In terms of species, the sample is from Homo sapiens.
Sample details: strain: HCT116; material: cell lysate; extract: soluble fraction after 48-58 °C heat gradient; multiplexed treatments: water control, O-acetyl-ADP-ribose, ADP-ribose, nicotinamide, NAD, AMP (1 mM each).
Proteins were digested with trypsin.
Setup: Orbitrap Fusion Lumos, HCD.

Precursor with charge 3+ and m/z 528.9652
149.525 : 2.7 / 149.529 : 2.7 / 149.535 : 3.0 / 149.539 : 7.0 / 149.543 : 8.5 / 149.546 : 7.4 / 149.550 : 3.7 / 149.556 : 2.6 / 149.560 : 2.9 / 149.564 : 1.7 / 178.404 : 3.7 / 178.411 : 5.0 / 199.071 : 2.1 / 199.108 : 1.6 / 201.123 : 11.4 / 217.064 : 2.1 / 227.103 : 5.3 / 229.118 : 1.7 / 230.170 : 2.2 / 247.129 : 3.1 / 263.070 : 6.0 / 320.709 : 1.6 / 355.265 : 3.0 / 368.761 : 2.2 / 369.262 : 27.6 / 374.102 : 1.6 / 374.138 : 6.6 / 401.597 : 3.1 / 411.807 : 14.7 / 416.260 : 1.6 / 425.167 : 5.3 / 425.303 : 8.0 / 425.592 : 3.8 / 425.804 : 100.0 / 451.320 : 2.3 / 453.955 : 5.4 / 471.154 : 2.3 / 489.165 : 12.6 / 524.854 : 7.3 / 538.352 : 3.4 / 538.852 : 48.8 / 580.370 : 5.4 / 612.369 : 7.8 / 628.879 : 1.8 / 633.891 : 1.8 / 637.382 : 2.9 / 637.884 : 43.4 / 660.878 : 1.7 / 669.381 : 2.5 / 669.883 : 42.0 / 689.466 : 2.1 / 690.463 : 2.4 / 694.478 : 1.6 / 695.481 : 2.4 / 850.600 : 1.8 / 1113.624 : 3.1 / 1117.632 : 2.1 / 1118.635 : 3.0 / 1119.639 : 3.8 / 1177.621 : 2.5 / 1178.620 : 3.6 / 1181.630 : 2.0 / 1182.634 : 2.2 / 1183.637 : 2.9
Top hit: [TMTpro]-K[TMTpro]LPEM[Oxidation]DID
ID confidence: very likely
Molecular formula: C57[13C]14H119N11[15N]4O22S
Precursor error: +0.7 ppm
Backbone bonds with an ion: 5 of 7
Protein's organism: Homo sapiens
Neutral mass: 1583.874 Da
Peaks accounted for:
- 199.108: PE-28 internal
- 227.103: PE internal
- 229.118: y2-18
- 247.129: y2
- 263.070: M[Oxidation]D internal
- 369.262: b1^2
- 374.138: PEM[Oxidation] internal
- 425.804: b2^2
- 489.165: PEM[Oxidation]D internal
- 538.852: b4^2
- 612.369: b5^2
- 660.878: b6-18^2
- 669.883: b6^2
- 850.600: b2